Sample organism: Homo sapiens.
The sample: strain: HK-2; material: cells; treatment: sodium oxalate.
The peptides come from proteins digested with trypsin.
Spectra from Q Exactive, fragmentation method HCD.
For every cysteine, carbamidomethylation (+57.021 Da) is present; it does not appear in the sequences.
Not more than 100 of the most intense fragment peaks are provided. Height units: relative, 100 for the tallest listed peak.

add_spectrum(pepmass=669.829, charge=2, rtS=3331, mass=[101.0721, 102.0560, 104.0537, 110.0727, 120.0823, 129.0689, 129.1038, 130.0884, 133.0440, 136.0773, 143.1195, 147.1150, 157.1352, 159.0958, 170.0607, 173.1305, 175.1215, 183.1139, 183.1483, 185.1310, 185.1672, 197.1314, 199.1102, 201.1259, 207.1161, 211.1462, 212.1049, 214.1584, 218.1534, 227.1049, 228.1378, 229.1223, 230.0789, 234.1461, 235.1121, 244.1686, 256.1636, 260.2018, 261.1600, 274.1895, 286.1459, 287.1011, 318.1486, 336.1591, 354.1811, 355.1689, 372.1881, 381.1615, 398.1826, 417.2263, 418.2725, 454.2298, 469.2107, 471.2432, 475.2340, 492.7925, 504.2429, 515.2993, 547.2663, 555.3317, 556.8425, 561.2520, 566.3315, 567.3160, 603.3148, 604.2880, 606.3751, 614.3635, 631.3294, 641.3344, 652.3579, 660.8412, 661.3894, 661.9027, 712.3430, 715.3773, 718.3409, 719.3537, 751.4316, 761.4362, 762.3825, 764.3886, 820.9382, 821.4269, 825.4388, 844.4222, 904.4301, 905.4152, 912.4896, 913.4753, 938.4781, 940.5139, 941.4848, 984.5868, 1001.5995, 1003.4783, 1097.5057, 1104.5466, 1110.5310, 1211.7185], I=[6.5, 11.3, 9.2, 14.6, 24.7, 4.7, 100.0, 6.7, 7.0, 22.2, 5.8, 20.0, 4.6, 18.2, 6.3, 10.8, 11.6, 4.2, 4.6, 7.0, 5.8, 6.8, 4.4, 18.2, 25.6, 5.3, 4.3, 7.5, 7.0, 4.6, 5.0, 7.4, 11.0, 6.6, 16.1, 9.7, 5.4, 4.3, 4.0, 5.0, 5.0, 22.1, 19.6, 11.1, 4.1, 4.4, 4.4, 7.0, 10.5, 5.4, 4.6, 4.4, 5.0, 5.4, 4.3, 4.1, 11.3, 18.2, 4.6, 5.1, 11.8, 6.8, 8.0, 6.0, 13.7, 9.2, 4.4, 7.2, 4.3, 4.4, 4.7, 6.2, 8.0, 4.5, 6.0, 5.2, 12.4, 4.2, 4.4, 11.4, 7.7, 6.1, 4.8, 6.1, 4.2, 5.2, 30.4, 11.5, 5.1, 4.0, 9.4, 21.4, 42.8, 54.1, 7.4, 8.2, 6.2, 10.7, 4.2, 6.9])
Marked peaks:
129.1038,y1-H2O
904.4301,y8
207.1161,a2
120.0823,imm. F
147.1150,y1
318.1486,b3-H2O
159.0958,imm. W
235.1121,b2
603.3148,y6
718.3409,y7
504.2429,y5
336.1591,b3
1104.5466,y10
1003.4783,y9
130.0884,y1-NH3
101.0721,imm. Q
372.1881,y3-H2O
Plausible peptides:
1) SFTVWDVGGQDK 99%
Mods: none
Intensity explained: 33%
Bonds covered: 7 of 11
Neutral mass: 1337.643 Da
Order taken from the database: S1-F2, G8-D11